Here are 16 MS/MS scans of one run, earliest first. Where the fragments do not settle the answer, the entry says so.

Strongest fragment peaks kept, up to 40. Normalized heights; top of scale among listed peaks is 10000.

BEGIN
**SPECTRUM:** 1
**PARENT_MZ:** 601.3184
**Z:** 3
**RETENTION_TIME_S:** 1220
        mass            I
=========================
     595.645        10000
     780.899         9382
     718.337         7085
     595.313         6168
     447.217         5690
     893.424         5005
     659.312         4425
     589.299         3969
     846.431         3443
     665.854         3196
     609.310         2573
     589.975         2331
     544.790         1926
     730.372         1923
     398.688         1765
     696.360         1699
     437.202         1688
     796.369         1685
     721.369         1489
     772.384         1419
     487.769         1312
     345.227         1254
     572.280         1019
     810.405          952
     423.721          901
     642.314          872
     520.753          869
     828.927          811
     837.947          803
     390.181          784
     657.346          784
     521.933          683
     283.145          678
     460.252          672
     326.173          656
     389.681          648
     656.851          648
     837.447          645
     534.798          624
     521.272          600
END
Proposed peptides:
  QLTELENKKEEDVAR - secure, 99%
Error: +6.4 ppm; Explained intensity: 68%; Bonds covered: 12 of 14; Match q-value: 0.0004
Interpreted peaks: y3 345.227, y4 460.252, y5 589.299, y6 718.337, y7 846.431, y7++ 423.721, y8++ 487.769, y9++ 544.790, y10++ 609.310, y11++ 665.854, y12++ 730.372, y13++ 780.899, y14++ 837.447, y11-H2O++ 656.851, y11-NH3++ 657.346, y12-H2O++ 721.369, y13-NH3++ 772.384, y14-NH3++ 828.927, b3-NH3 326.173, b6-H2O 696.360, b7-H2O 810.405, parent-H2O+++ 595.313, parent-NH3+++ 595.645, y14++ isotope 837.947

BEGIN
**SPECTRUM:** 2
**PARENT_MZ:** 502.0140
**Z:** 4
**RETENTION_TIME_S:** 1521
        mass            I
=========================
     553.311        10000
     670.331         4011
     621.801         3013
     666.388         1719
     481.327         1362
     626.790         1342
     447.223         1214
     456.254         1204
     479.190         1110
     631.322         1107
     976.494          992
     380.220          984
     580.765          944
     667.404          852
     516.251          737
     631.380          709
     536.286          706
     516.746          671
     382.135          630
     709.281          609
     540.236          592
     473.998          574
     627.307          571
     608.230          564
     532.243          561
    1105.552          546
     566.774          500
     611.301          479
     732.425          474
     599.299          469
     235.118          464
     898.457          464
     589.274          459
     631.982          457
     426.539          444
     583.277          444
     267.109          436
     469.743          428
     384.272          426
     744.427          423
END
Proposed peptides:
  IPAIRDPHEDETKLNEK - probable, 90%
Error: -0.4 ppm; Explained intensity: 64%; Bonds covered: 7 of 16; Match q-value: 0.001
Interpreted peaks: y5 631.380, y6 732.425, y8 976.494, y9 1105.552, y10++ 621.801, y11++ 670.331, y11+++ 447.223, y16+++ 631.322, b6 666.388, internal HED 382.135, internal AIRD 456.254, internal DPHE 479.190, internal PAIRD 553.311, internal PHEDE 608.230, internal PHEDET 709.281

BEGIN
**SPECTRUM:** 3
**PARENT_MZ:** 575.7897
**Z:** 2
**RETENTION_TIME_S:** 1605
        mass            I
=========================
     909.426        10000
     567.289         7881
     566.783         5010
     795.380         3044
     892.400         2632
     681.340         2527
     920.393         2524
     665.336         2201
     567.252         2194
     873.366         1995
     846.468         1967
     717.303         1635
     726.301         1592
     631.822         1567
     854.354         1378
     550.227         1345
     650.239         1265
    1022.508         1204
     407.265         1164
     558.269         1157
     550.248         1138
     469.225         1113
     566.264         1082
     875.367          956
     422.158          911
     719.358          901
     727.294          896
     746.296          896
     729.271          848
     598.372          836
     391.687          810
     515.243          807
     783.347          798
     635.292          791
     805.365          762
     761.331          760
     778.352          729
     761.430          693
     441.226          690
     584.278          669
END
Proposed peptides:
  QINNNC(cam)FLK - secure, 99%
Error: +4.1 ppm; Explained intensity: 58%; Bonds covered: 6 of 8; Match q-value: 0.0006
Interpreted peaks: y3 407.265, y4 567.289, y5 681.340, y6 795.380, y7 909.426, y8 1022.508, b5 584.278, y6-NH3 778.352, y7-NH3 892.400, b5-H2O 566.264, b5-NH3 567.252, b6-H2O 726.301, b7-H2O 873.366, parent-H2O++ 566.783

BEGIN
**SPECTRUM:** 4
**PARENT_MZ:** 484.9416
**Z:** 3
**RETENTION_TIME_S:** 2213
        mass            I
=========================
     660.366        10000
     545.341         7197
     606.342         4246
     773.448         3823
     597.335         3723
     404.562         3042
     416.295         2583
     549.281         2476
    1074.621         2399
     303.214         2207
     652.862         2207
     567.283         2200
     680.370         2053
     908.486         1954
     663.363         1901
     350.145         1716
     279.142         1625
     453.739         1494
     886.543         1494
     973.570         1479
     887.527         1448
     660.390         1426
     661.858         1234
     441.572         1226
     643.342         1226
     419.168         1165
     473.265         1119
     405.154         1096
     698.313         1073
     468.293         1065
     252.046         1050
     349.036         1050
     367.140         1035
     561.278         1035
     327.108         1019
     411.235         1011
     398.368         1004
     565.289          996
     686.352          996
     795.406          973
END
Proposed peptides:
  LQHTSLLDELKR - secure, 99%
Error: -4.6 ppm; Explained intensity: 65%; Bonds covered: 9 of 11; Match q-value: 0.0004
Interpreted peaks: y2 303.214, y3 416.295, y4 545.341, y5 660.366, y6 773.448, y7 886.543, y8 973.570, y9 1074.621, y10++ 606.342, y10+++ 404.562, b5 567.283, b6 680.370, b8 908.486, y5-NH3 643.342, y10-H2O++ 597.335, y11-NH3++ 661.858, b5-H2O 549.281

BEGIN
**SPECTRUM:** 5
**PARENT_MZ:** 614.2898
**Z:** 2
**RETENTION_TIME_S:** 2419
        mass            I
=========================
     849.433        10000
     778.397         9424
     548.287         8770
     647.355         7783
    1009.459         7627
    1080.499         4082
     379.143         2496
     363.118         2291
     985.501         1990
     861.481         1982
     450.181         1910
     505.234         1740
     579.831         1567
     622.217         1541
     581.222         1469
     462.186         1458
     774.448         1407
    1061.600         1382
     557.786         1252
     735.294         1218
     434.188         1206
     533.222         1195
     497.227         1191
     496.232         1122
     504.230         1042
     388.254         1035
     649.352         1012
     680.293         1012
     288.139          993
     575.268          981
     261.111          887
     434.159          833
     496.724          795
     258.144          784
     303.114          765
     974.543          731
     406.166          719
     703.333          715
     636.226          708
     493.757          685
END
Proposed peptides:
  FAC(cam)AMVC(cam)IQK - secure, 99%
Error: +3.3 ppm; Explained intensity: 72%; Bonds covered: 7 of 9; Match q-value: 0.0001
Interpreted peaks: y3 388.254, y4 548.287, y5 647.355, y6 778.397, y7 849.433, y8 1009.459, y8++ 505.234, y9 1080.499, b3 379.143, b4 450.181, b5 581.222, b6 680.293, y2-NH3 258.144, y8-NH3++ 496.724, internal AC(cam)A 303.114, internal C(cam)AM 363.118, internal C(cam)AMV 462.186, internal MVC(cam)I 504.230

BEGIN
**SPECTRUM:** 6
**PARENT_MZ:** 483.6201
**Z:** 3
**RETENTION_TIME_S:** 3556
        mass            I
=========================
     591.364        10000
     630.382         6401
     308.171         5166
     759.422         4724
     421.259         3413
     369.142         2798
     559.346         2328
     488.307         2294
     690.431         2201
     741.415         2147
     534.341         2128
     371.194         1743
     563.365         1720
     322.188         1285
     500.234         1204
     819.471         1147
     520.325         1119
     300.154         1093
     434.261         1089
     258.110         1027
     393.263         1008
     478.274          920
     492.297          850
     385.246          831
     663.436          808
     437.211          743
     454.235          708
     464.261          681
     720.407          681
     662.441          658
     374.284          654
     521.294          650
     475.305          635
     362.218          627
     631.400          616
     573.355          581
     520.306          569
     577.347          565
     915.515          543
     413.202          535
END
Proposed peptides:
  VAHLLGVEAADLLK - uncertain, 50%
  VAHLLGVEAADLIK - uncertain, 50%
Interpreted peaks (first sequence): y4 488.307, y5 559.346, y6 630.382, y7 759.422, y9 915.515, b3 308.171, b4 421.259, b5 534.341, b6 591.364, b7 690.431, b8 819.471, y7-H2O 741.415, b6-H2O 573.355, a4 393.263, a6 563.365, internal AAD 258.110, internal VEA 300.154, internal AHL 322.188, internal VEAA 371.194

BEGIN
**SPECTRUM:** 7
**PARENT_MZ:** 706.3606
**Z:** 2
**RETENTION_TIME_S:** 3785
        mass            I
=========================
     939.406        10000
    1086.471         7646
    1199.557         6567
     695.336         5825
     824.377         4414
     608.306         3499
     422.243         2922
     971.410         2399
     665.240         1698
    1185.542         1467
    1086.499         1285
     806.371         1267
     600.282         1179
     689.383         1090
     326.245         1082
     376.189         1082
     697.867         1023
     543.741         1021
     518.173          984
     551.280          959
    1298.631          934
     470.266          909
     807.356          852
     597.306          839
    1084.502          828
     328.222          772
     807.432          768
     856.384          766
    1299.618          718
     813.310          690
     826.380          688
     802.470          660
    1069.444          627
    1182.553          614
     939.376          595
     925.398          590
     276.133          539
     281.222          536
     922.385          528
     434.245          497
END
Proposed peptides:
  ILTIDGSDYWTK - probable, 90%
Error: +2.5 ppm; Explained intensity: 12%; Bonds covered: 7 of 11; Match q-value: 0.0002
Interpreted peaks: y3 434.245, y4 597.306, y7 856.384, y8 971.410, y9 1084.502, y10 1185.542, y11 1298.631, b3 328.222

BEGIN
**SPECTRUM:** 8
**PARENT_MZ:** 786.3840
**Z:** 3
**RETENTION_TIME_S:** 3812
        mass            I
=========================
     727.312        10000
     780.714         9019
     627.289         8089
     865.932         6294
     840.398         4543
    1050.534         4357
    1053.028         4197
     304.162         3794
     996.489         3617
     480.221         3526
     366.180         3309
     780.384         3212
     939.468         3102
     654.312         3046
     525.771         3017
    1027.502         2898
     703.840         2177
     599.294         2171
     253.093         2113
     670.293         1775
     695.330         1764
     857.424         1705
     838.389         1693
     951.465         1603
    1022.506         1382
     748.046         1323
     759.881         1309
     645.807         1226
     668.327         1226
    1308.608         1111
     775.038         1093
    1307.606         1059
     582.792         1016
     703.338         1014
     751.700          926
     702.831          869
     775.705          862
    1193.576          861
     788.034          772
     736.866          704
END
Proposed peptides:
  DHLNFPNLAGNNPLIGHNDER - secure, 99%
Error: -0.3 ppm; Explained intensity: 94%; Bonds covered: 15 of 20; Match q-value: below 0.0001
Interpreted peaks: y2 304.162, y5 670.293, y6 727.312, y7 840.398, y9 1050.534, y9++ 525.771, y10++ 582.792, y12++ 668.327, y13++ 703.840, y16++ 865.932, y17++ 939.468, y18++ 996.489, y19++ 1053.028, y20+++ 748.046, b2 253.093, b3 366.180, b4 480.221, b5 627.289, b7 838.389, b8 951.465, b9 1022.506, b11 1193.576, b12 1307.606, b12++ 654.312, b13++ 702.831, b19++ 1027.502, y13-NH3++ 695.330, y16-NH3++ 857.424, a5 599.294, parent-H2O+++ 780.384, parent-NH3+++ 780.714, b13++ isotope 703.338, b12 isotope 1308.608

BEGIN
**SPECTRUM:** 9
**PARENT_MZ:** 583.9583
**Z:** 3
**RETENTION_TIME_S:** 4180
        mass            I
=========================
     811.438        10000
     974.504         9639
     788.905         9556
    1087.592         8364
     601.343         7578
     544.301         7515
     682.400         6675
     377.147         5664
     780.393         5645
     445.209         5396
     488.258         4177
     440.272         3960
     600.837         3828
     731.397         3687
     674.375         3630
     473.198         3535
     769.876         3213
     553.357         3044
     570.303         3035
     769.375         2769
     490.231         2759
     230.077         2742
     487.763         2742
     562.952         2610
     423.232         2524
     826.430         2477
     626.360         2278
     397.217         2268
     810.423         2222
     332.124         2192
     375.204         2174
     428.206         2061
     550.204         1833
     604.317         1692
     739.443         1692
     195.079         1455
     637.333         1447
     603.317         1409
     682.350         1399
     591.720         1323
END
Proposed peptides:
  (ac)-MDNFLIYEEIHKR - secure, 99%
Error: -1.4 ppm; Explained intensity: 63%; Bonds covered: 10 of 12; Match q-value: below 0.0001
Interpreted peaks: y3 440.272, y4 553.357, y5 682.400, y6 811.438, y7 974.504, y7++ 487.763, y8 1087.592, y8++ 544.301, y9++ 600.837, y10++ 674.375, y11++ 731.397, y12++ 788.905, b4 550.204, y6-H2O++ 397.217, y12-NH3++ 780.393, internal DN 230.077, internal NFL 375.204, internal DNF 377.147, internal DNFL 490.231

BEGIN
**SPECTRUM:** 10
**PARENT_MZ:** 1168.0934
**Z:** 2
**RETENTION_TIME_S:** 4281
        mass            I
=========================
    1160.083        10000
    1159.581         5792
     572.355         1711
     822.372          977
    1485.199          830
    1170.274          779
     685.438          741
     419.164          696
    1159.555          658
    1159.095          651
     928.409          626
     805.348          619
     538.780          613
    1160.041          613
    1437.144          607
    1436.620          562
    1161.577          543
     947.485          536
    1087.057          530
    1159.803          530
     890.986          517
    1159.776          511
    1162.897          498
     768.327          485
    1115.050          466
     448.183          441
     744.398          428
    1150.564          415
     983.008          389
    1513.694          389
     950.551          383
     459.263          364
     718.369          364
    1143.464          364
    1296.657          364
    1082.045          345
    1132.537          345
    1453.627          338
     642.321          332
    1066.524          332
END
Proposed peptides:
  QLEADHQITDFSQHIINIGR - probable, 90%
Error: +0.3 ppm; Explained intensity: 34%; Bonds covered: 8 of 19; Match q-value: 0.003
Interpreted peaks: y4 459.263, y5 572.355, y6 685.438, y8 950.551, y16++ 947.485, y17++ 983.008, b7 822.372, b13 1513.694, b7-NH3 805.348, parent-H2O++ 1159.095, parent-NH3++ 1159.581

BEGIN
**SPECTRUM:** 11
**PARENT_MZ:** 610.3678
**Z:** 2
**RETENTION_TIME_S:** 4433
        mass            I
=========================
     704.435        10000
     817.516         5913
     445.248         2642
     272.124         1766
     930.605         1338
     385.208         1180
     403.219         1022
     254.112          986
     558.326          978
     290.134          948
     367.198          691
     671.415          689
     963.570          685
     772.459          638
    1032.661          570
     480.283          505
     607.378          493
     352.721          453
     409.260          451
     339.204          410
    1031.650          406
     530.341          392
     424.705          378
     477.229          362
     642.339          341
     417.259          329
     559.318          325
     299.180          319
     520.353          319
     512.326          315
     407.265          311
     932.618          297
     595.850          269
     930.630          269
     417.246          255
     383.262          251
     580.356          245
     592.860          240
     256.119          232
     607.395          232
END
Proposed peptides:
  STTIIPSIFIK - secure, 99%
Error: -1.1 ppm; Explained intensity: 73%; Bonds covered: 7 of 10; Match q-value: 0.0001
Interpreted peaks: y3 407.265, y4 520.353, y5 607.378, y6 704.435, y6++ 352.721, y7 817.516, y7++ 409.260, y8 930.605, y9 1031.650, b3 290.134, b4 403.219, b3-H2O 272.124, b4-H2O 385.208, internal PSIF 445.248, internal PSIFI 558.326

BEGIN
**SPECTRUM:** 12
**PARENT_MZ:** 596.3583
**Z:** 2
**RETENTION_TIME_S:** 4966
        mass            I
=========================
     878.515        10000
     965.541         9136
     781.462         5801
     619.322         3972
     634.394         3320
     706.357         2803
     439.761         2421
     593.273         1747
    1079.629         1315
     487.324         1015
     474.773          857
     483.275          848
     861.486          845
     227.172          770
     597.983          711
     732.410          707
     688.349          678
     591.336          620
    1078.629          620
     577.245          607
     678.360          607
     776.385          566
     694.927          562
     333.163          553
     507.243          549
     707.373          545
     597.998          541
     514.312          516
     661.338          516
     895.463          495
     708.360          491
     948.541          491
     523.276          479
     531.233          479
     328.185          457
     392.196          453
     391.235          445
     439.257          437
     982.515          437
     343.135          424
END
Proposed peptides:
  LLSPFFNIIK - secure, 99%
Error: -3.6 ppm; Explained intensity: 69%; Bonds covered: 6 of 9; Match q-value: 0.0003
Interpreted peaks: y4 487.324, y5 634.394, y6 781.462, y6++ 391.235, y7 878.515, y7++ 439.761, y8 965.541, y8++ 483.275, y9 1078.629, b2 227.172, y7-NH3 861.486, internal PFF 392.196, internal PFFNI 619.322, internal PFFNII 732.410

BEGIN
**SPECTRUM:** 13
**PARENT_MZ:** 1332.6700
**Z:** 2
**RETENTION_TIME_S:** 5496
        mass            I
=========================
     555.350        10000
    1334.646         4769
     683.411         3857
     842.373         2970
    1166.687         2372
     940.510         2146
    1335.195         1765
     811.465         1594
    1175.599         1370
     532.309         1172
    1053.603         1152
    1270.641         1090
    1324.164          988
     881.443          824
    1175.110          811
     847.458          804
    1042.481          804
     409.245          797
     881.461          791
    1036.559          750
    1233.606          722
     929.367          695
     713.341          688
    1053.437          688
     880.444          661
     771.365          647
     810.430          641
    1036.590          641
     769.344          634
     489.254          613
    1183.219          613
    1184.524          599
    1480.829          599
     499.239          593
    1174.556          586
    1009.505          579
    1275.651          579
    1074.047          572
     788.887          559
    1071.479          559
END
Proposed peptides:
  VSDPNWEELNQWLIEQGAPPLTK - probable, 90%
Error: +0.9 ppm; Explained intensity: 48%; Bonds covered: 7 of 22; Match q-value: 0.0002
Interpreted peaks: y5 555.350, y7 683.411, y8 811.465, y9 940.510, y10 1053.603, y11 1166.687, y13 1480.829, b10 1184.524, y10-NH3 1036.559, b9-NH3 1053.437, parent-NH3++ 1324.164, internal PPLT 409.245

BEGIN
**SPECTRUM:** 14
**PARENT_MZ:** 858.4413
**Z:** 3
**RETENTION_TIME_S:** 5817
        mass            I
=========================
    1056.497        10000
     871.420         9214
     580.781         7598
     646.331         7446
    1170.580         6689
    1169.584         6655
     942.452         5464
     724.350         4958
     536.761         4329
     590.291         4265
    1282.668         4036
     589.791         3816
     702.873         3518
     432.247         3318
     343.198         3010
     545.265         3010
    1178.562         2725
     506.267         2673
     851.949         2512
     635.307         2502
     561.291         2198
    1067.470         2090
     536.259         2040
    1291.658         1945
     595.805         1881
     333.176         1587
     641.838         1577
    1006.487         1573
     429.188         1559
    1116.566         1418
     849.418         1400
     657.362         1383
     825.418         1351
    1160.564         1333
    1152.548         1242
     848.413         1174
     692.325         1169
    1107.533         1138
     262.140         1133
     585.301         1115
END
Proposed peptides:
  TLQYEGGVGTTALLVNAFYEVAEK - probable, 90%
Error: -1.6 ppm; Explained intensity: 32%; Bonds covered: 10 of 23; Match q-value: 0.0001
Interpreted peaks: y10 1169.584, y10++ 585.301, y11 1282.668, y11++ 641.838, b3 343.198, b4 506.267, b5 635.307, b6 692.325, b8 848.413, b10 1006.487, b11 1107.533, b12 1178.562, b13 1291.658, y10-NH3 1152.548, b12-H2O 1160.564, y10 isotope 1170.580

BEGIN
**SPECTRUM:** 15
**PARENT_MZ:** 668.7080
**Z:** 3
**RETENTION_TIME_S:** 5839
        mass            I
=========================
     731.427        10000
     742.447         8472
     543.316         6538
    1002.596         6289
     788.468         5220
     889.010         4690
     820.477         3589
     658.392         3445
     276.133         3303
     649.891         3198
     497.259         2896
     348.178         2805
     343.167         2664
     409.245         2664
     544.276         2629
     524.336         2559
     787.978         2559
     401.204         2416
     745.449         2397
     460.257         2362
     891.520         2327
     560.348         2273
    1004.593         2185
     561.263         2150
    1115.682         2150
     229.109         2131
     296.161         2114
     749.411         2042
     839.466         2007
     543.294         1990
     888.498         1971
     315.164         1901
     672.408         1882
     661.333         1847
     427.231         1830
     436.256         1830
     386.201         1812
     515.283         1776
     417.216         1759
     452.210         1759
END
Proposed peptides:
  DLSNIFQAILFAKPDAIK - probable, 90%
Error: -3.5 ppm; Explained intensity: 37%; Bonds covered: 7 of 17; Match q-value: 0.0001
Interpreted peaks: y5 543.316, y7 742.447, y9 1002.596, y10 1115.682, y13++ 731.427, y14++ 787.978, y16++ 888.498, y8-H2O++ 436.256, internal LSN 315.164, internal IFQA 460.257

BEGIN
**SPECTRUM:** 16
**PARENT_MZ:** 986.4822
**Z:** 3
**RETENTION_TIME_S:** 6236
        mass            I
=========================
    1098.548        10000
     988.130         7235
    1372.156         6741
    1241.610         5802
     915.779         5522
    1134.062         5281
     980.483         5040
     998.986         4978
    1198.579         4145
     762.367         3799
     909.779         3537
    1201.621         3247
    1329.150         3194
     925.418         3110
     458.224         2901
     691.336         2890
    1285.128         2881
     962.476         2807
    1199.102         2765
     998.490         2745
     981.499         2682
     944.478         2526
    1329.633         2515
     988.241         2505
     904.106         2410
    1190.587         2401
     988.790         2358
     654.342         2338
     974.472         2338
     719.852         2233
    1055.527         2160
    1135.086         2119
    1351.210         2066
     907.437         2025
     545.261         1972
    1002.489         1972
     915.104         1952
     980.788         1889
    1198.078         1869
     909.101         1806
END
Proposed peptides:
  TLSSSSQASLEIDSLHEGIDFYSTITR - probable, 90%
Error: -1.8 ppm; Explained intensity: 48%; Bonds covered: 8 of 26; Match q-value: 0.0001
Interpreted peaks: y8 1002.489, y12++ 719.852, y17++ 998.490, y19++ 1098.548, y20++ 1134.062, y22++ 1241.610, y23++ 1285.128, y25++ 1372.156, y25+++ 915.104, b8 762.367, b10 962.476, b5-H2O 458.224, b6-H2O 545.261, b10-H2O 944.478, parent-H2O+++ 980.483, y17++ isotope 998.986

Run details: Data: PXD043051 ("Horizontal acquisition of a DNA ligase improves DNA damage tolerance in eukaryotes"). Organism: Adineta vaga. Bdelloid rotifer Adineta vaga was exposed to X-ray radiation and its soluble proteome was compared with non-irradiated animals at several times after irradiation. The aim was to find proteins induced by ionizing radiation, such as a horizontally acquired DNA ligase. The sample: material: whole animal soluble protein extract. The sample was digested using trypsin. Data were collected on timsTOF Pro.